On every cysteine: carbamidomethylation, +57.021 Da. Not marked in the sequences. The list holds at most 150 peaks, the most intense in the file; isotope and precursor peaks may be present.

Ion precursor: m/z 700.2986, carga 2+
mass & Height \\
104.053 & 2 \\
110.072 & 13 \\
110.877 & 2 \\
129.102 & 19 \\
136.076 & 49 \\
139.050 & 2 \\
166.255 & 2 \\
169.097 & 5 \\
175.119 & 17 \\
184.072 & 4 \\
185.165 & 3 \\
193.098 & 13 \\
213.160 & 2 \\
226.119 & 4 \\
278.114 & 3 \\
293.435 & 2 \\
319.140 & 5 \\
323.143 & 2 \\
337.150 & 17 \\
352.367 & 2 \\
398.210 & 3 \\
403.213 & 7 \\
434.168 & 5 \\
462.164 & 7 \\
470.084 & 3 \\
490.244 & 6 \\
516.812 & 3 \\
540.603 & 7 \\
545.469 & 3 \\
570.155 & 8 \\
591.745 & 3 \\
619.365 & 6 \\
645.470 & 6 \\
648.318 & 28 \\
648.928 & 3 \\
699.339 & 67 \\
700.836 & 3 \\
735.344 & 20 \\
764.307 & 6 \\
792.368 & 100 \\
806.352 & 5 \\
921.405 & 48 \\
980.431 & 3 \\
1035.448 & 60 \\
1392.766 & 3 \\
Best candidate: GSGYNEGSGTSPMR
Estimated probability: 99%
Runners-up: none found
Mods: none
Formula: C55H86N18O23S
Intensity explained: 60%
Species: Trypanosoma brucei
Precursor neutral mass: 1398.583 Da
Residues whose order the peaks leave open: G1-Y4, G9-T10, P12-M13
Peak assignments:
ion	m/z
y8	792.368
y10	1035.448
immonium Y	136.076
y9	921.405
y6	648.318
y7	735.344
y1	175.119
b5-NH3	462.164
y3	403.213
y4	490.244
b3-H2O	184.072
internal YN	278.114
immonium M	104.053

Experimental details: The sample was obtained from Trypanosoma brucei. Experimental condition: material: cells; time: bloodstream form. Digest: trypsin. Data were collected on Q Exactive. Fragment peaks have been charge-reduced to 1+ wherever their charge could be determined.